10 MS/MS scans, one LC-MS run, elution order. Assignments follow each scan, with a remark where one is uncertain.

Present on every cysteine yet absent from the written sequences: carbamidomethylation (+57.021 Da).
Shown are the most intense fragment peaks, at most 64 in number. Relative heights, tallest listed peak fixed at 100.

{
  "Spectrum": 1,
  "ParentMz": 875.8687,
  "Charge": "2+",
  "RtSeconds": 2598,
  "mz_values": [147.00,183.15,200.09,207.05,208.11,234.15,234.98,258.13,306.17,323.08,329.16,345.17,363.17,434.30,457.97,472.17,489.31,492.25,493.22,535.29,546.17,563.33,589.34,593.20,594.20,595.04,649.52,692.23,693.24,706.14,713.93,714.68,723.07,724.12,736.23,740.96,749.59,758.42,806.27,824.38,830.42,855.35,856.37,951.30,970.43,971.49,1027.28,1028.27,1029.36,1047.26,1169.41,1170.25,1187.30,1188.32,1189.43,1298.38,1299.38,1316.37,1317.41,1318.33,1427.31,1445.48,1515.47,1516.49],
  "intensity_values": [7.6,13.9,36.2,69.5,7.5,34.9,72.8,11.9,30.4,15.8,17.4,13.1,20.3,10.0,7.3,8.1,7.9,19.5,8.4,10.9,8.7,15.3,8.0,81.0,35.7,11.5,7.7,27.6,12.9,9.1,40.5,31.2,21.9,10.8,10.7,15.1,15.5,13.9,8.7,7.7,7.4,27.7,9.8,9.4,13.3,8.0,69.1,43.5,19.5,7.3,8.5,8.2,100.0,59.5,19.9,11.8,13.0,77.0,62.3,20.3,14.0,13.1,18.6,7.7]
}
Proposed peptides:
1. AYAQECGDYVTEESK with an M+1 precursor	99%
Formula: C73H108N18O30S; Bonds covered: 13 of 14; Protein's organism: Filifactor alocis
Identified fragments: 147.00 is y1 +K | 234.15 is y2 +S | 363.17 is y3 +E | 492.25 is y4 +E | 593.20 is y5 +T | 692.23 is y6 +V | 855.35 is y7 +Y | 970.43 is y8 +D | 1027.28 is y9 +G | 1187.30 is y10 +C | 1316.37 is y11 +E | 1515.47 is y13 +AQ | 758.42 is y13++ | 234.98 is b2 +AY | 306.17 is b3 +A | 434.30 is b4 +Q | 563.33 is b5 +E | 723.07 is b6 +C | 345.17 is y3-H2O | 1169.41 is y10-H2O | 1298.38 is y11-H2O | 1299.38 is y11-NH3 | 649.52 is y11-H2O++ | 713.93 is y12-H2O++ | 546.17 is b5-NH3 | 706.14 is b6-NH3 | 207.05 is a2 | 493.22 is y4 13C | 594.20 is y5 13C | 693.24 is y6 13C | 724.12 is b6 13C | 856.37 is y7 13C | 971.49 is y8 13C | 1028.27 is y9 13C | 1188.32 is y10 13C | 1317.41 is y11 13C

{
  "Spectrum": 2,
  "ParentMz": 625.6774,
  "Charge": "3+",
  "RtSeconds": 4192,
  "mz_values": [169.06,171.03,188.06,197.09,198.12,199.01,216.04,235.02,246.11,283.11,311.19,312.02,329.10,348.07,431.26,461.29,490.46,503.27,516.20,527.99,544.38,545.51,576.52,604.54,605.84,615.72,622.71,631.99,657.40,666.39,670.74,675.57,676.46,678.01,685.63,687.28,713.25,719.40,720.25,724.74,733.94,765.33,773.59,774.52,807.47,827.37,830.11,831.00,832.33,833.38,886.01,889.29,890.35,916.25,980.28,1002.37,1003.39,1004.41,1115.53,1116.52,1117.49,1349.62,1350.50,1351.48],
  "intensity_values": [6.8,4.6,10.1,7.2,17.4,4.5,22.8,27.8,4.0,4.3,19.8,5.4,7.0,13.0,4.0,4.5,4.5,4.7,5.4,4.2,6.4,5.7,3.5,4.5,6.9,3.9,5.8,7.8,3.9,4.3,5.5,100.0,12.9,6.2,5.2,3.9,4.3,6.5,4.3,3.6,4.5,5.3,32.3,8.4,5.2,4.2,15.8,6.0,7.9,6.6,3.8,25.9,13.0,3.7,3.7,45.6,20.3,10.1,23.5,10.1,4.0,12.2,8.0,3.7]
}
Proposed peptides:
1. NTIPVPHIIGLSEQEAR with an M+1 precursor	99%
Formula: C82H136N24O26; Bonds covered: 10 of 16; Protein's organism: Filifactor alocis
Identified fragments: 246.11 is y2 +AR | 503.27 is y4 +QE | 832.33 is y7 +LSE | 889.29 is y8 +G | 1002.37 is y9 +I | 1115.53 is y10 +I | 1349.62 is y12 +PH | 675.57 is y12++ | 724.74 is y13++ +V | 773.59 is y14++ +P | 830.11 is y15++ +I | 216.04 is b2 +NT | 329.10 is b3 +I | 198.12 is b2-H2O | 188.06 is a2 or y3++ | 890.35 is y8 13C | 1003.39 is y9 13C | 1116.52 is y10 13C | 1350.50 is y12 13C

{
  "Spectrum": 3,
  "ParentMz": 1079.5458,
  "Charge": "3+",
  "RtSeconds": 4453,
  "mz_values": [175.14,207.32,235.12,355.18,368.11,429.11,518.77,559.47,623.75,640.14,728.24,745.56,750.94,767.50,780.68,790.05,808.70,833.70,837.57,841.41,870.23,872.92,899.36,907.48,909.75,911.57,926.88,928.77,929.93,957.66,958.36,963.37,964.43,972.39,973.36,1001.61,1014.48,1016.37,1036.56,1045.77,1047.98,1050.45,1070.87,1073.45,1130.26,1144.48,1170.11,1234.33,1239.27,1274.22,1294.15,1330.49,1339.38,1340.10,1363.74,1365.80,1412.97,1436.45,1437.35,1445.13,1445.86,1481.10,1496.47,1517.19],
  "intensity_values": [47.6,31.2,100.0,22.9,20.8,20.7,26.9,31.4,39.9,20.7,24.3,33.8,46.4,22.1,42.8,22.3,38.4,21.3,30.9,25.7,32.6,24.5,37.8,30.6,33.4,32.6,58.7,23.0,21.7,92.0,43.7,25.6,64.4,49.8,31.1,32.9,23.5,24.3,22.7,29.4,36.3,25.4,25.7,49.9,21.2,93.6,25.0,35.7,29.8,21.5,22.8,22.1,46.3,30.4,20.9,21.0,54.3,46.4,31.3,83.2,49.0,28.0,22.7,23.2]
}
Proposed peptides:
1. YALPNAEVM(+15.99)IHQPLGGAQGQATDIQIQAER with an M+1 precursor	90%
Formula: C139H223N41O46S; Bonds covered: 10 of 29; Protein's organism: Filifactor alocis
Identified fragments: 175.14 is y1 +R | 429.11 is y7++ | 972.39 is y8 +D | 1073.45 is y9 +T | 1144.48 is y10 +A | 926.88 is y18++ | 1239.27 is y23++ | 1339.38 is y25++ +AE | 1445.13 is y27++ +PN | 963.37 is y27+++ | 235.12 is b2 +YA | 1050.45 is y20-H2O++ | 841.41 is b8-NH3 | 973.36 is y8 13C

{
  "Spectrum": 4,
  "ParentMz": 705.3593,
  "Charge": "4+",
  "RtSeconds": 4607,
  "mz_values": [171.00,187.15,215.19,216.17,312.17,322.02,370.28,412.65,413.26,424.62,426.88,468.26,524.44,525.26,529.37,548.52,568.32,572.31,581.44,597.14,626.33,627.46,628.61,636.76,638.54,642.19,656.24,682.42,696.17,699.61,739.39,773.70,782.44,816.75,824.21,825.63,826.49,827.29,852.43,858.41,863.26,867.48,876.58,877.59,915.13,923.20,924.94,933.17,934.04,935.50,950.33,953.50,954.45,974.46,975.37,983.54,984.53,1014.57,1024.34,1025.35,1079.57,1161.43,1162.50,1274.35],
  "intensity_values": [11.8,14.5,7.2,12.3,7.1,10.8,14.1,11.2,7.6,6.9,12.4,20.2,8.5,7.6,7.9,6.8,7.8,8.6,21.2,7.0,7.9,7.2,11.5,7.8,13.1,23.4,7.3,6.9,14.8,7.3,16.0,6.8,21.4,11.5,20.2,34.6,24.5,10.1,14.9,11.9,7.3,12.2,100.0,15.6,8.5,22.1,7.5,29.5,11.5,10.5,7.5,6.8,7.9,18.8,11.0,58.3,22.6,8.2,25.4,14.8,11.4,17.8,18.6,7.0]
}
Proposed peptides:
1. ISKPTDPITLTSSMALHTVEYNENR with an M+1 precursor	99%
Formula: C121H197N33O42S; Bonds covered: 12 of 24; Protein's organism: Filifactor alocis
Identified fragments: 824.21 is y6 | 412.65 is y6++ | 923.20 is y7 +V | 1024.34 is y8 +T | 1161.43 is y9 +H | 581.44 is y9++ | 1274.35 is y10 +L | 782.44 is y13++ +SMA | 825.63 is y14++ +S | 876.58 is y15++ +T | 933.17 is y16++ +L | 983.54 is y17++ +T | 642.19 is b6 | 322.02 is b6++ | 370.28 is b7++ +P | 852.43 is b8 +I | 426.88 is b8++ | 953.50 is b9 +T | 816.75 is y14-H2O++ | 974.46 is y17-H2O++ | 1079.57 is y19-H2O++ | 312.17 is b3-NH3 | 935.50 is b9-H2O | 1025.35 is y8 13C

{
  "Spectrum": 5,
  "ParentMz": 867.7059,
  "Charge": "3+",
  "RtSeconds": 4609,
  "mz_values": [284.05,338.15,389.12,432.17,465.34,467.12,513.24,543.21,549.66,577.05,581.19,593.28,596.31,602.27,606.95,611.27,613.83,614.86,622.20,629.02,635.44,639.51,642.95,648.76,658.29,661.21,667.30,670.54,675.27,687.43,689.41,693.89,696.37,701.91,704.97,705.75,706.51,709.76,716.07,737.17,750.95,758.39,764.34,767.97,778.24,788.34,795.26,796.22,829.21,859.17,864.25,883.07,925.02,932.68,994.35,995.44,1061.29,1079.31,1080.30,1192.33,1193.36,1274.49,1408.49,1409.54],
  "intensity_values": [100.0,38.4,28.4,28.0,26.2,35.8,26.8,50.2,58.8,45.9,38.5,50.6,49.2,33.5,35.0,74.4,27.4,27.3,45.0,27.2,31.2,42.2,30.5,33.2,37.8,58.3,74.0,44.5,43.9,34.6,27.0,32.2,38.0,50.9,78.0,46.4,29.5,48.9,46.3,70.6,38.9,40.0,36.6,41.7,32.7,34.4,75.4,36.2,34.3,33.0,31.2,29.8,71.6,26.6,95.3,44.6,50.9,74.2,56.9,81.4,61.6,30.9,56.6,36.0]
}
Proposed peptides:
1. LGTEMEECEIPADMQAQAEEYR with an M+1 precursor	90%
Formula: C106H166N28O42S3; Bonds covered: 9 of 21; Protein's organism: Filifactor alocis
Identified fragments: 338.15 is y2 +YR | 467.12 is y3 +E | 596.31 is y4 +E | 667.30 is y5 +A | 795.26 is y6 +Q | 994.35 is y8 +QA | 1408.49 is y12 | 704.97 is y12++ | 661.21 is b6 | 1079.31 is b9 +ECE | 1192.33 is b10 +I | 389.12 is y6-H2O++ | 1061.29 is b9-H2O | 796.22 is y6 13C | 995.44 is y8 13C | 1080.30 is b9 13C | 1193.36 is b10 13C | 1409.54 is y12 13C

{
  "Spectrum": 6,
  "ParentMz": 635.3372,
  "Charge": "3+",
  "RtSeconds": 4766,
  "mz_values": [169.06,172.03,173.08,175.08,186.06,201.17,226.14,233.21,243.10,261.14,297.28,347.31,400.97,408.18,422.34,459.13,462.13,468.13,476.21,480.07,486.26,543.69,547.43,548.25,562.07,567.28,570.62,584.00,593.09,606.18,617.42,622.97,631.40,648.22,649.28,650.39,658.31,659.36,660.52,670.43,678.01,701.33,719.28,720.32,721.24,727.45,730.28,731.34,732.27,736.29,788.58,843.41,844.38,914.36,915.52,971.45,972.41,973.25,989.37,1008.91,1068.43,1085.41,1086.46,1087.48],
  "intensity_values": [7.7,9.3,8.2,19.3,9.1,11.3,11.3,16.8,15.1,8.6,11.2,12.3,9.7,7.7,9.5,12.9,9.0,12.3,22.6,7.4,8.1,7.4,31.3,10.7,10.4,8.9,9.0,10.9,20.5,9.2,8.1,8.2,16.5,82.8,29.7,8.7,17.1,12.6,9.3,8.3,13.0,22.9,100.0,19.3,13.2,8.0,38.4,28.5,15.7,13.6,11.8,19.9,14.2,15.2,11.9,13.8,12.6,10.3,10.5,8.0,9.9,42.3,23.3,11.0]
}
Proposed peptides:
1. YPELQVIAGNVATAEATR with an M+1 precursor	98%
Formula: C83H135N23O28; Bonds covered: 11 of 17; Protein's organism: Filifactor alocis
Identified fragments: 175.08 is y1 +R | 476.21 is y4 +EAT | 547.43 is y5 +A | 648.22 is y6 +T | 719.28 is y7 +A | 989.37 is y10 +GNV | 261.14 is b2 +YP | 730.28 is b6 | 843.41 is b7 +I | 971.45 is b9 +AG | 1085.41 is b10 +N | 543.69 is b10++ | 459.13 is y4-NH3 | 243.10 is b2-H2O | 486.26 is b9++ or y10-H2O++ | 701.33 is y7-H2O or y14++ | 914.36 is b8 or y9-H2O | 548.25 is y5 13C | 649.28 is y6 13C | 720.32 is y7 13C | 1086.46 is b10 13C

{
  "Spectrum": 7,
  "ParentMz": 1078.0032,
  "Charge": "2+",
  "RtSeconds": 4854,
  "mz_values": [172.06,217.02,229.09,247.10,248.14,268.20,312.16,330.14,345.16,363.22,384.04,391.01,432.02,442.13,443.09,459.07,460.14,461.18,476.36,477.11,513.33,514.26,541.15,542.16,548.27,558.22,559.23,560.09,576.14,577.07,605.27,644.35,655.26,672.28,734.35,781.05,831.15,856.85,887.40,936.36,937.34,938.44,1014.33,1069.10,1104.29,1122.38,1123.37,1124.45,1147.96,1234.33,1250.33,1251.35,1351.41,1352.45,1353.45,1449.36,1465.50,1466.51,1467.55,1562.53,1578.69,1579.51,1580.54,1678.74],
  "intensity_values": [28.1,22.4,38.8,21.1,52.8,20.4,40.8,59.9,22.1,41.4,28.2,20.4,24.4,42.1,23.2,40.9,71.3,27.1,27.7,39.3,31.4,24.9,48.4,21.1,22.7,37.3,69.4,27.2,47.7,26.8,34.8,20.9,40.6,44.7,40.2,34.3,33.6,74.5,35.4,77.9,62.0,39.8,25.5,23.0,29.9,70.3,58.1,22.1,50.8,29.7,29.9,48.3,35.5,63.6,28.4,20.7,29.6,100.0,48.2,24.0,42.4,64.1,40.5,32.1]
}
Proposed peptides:
1. NGGTFVLNTQWSDEELDTK with an M+1 precursor	90%
Formula: C93H140N24O35; Bonds covered: 15 of 18; Protein's organism: Filifactor alocis
Identified fragments: 248.14 is y2 +TK | 363.22 is y3 +D | 476.36 is y4 +L | 605.27 is y5 +E | 734.35 is y6 +E | 936.36 is y8 +SD | 1122.38 is y9 +W | 1250.33 is y10 +Q | 1351.41 is y11 +T | 1465.50 is y12 +N | 1578.69 is y13 +L | 172.06 is b2 +NG | 229.09 is b3 +G | 330.14 is b4 +T | 477.11 is b5 +F | 576.14 is b6 +V | 1678.74 is b15 | 345.16 is y3-H2O | 312.16 is b4-H2O | 459.07 is b5-H2O | 460.14 is b5-NH3 | 558.22 is b6-H2O | 559.23 is b6-NH3 | 672.28 is b7-NH3 | 887.40 is b9-NH3 | 1014.33 is b10-H2O | 548.27 is a6 | 461.18 is b5-NH3 13C | 560.09 is b6-NH3 13C | 1123.37 is y9 13C

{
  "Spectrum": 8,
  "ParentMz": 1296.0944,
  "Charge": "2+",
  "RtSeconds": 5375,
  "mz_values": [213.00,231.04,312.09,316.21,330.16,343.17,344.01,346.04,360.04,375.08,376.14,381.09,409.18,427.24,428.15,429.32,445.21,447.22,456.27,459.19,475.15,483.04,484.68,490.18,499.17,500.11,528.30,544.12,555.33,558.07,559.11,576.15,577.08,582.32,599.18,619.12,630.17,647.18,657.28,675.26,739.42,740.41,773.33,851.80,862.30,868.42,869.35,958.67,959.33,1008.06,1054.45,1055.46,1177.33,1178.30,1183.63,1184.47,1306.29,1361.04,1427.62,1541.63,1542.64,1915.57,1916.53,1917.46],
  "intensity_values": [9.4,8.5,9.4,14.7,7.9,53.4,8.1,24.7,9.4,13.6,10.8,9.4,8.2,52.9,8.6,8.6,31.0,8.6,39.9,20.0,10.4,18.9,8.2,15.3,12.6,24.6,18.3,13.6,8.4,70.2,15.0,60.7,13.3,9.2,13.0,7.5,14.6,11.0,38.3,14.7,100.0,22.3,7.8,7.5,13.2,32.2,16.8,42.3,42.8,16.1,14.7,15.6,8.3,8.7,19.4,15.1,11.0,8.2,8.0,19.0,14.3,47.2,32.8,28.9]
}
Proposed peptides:
1. ETVDMVPNYDENEWEPSVLPAR with an M+1 precursor	98%
Formula: C113H168N28O40S; Bonds covered: 13 of 21; Protein's organism: Filifactor alocis
Identified fragments: 343.17 is y3 +PAR | 456.27 is y4 +L | 555.33 is y5 +V | 739.42 is y7 +PS | 868.42 is y8 +E | 1054.45 is y9 +W | 1183.63 is y10 +E | 1541.63 is y13 +DEN | 1915.57 is y16 +PNY | 958.67 is y16++ | 1008.06 is y17++ +V | 231.04 is b2 +ET | 330.16 is b3 +V | 445.21 is b4 +D | 576.15 is b5 +M | 675.26 is b6 +V | 213.00 is b2-H2O | 312.09 is b3-H2O | 427.24 is b4-H2O | 558.07 is b5-H2O | 657.28 is b6-H2O | 647.18 is a6 | 428.15 is b4-H2O 13C | 559.11 is b5-H2O 13C | 577.08 is b5 13C | 740.41 is y7 13C | 1184.47 is y10 13C | 1542.64 is y13 13C | 1916.53 is y16 13C

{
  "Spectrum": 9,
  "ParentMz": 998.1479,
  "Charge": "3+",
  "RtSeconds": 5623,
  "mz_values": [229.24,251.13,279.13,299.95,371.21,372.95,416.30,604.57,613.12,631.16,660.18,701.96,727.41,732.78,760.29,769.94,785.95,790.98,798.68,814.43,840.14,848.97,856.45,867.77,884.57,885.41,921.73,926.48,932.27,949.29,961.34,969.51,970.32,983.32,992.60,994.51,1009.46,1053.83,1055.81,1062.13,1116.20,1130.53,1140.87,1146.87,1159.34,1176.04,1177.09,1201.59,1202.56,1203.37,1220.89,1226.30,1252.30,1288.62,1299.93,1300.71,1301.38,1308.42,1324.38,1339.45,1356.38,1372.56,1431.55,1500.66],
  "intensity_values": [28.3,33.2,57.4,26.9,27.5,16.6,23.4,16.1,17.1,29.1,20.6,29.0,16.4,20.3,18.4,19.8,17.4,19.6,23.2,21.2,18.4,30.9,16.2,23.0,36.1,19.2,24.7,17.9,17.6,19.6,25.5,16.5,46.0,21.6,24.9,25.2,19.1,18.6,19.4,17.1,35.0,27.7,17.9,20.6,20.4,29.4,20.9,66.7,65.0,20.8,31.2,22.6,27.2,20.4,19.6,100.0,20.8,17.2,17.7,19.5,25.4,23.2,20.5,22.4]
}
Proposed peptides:
1. ENGQIAFAYLDNPN(+0.98)GSVANIEGITSPDGK	30%
2. ENGQIAFAYLDNPNGSVANIEGITSPDGK with an M+1 precursor	15%
3. ENGQIAFAYLDN(+0.98)PNGSVANIEGITSPDGK	5%
A deamidated peptide is hard to tell from a heavier isotope of the unmodified one.
Identified fragments (top candidate): 416.30 is y4 | 1130.53 is y11 | 1201.59 is y12 +A | 1300.71 is y13 +V | 1226.30 is y24++ | 760.29 is b7 | 994.51 is b9 +AY | 932.27 is b18++ | 814.43 is b8-NH3

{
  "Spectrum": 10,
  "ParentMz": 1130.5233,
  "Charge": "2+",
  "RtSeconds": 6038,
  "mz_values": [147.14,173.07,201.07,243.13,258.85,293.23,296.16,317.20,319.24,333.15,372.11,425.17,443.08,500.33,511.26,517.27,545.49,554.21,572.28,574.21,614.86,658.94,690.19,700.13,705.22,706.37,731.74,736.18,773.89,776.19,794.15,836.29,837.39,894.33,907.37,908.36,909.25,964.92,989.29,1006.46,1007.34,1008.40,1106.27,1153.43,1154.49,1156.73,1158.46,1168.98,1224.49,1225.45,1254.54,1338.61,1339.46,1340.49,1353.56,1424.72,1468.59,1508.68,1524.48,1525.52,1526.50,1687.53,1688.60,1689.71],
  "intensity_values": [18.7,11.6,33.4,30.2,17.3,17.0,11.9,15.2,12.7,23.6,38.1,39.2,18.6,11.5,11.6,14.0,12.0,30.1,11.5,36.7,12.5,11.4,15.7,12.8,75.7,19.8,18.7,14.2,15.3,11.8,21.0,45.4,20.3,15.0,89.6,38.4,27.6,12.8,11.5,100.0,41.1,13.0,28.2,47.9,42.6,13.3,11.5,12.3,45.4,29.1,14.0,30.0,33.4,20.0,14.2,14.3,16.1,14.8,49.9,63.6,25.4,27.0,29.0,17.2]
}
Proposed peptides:
1. EALEEYGENAFVAMMGAEAVK with an M+1 precursor	95%
Formula: C98H151N23O34S2; Bonds covered: 15 of 20; Protein's organism: Filifactor alocis
Identified fragments: 147.14 is y1 +K | 317.20 is y3 +AV | 517.27 is y5 +AE | 574.21 is y6 +G | 705.22 is y7 +M | 836.29 is y8 +M | 907.37 is y9 +A | 1006.46 is y10 +V | 1153.43 is y11 +F | 1224.49 is y12 +A | 1338.61 is y13 +N | 1524.48 is y15 +GE | 1687.53 is y16 +Y | 201.07 is b2 +EA | 443.08 is b4 +LE | 572.28 is b5 +E | 1106.27 is b10 | 989.29 is y10-NH3 | 296.16 is b3-H2O | 425.17 is b4-H2O | 554.21 is b5-H2O | 173.07 is a2 | 706.37 is y7 13C | 837.39 is y8 13C | 908.36 is y9 13C | 1007.34 is y10 13C | 1154.49 is y11 13C | 1225.45 is y12 13C | 1688.60 is y16 13C

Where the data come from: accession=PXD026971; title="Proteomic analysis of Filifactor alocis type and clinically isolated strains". The sample under study is from Filifactor alocis. Plate-grown cells (FAA, anaerobic, 3 days) suspended in PBS, digested with PreOmics iST kit; nano-LC C18 (EASY-Spray) 110 min gradient, Orbitrap Fusion DDA, HCD ion trap MS/MS; pooled reference sample for Progenesis label-free quantification. The sample: material: cells; medium: fastidious anaerobe agar; time: 3 days; extract: tryptic digest (PreOmics iST). The protease used was trypsin. The instrument was Orbitrap Fusion, and the fragmentation method was HCD. Expect fragment mass errors of up to 0.5 m/z.